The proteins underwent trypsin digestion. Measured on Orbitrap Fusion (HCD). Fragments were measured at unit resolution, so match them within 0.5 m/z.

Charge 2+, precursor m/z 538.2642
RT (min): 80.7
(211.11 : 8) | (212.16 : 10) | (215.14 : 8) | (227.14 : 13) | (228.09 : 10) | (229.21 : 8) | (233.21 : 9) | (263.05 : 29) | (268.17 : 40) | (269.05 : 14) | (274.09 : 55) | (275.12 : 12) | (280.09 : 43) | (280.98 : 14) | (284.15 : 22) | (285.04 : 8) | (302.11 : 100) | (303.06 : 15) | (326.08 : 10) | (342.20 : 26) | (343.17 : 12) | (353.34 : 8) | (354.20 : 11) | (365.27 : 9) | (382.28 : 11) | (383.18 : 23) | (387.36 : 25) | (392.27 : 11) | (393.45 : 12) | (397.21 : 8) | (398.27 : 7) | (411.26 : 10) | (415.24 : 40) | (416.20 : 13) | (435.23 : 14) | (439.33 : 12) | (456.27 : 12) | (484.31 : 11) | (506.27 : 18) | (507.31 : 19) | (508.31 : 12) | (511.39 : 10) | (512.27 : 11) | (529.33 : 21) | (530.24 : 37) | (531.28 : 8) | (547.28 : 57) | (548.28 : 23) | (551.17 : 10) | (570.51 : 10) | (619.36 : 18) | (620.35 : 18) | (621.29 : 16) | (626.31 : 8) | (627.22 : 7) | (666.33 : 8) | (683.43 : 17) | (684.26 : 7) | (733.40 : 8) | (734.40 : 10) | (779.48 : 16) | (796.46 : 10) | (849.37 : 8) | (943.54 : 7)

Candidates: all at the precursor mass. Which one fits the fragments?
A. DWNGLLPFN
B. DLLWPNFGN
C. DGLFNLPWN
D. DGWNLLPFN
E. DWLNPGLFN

E = DWLNPGLFN. b and y ion matches: 5 for A, 5 for B, 4 for C, 3 for D and 10 for E.

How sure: 99%
What each peak is: a2 (274.09), y2 (280.09), b2-H2O (284.15), b2 (302.11), b3-H2O (397.21), b3 (415.24), b3 13C (416.20), b4-NH3 (512.27), y5 (547.28), y5 13C (548.28), b5 (626.31), b6-NH3 (666.33), b6 (683.43), b6 13C (684.26), b7-NH3 (779.48), b7 (796.46)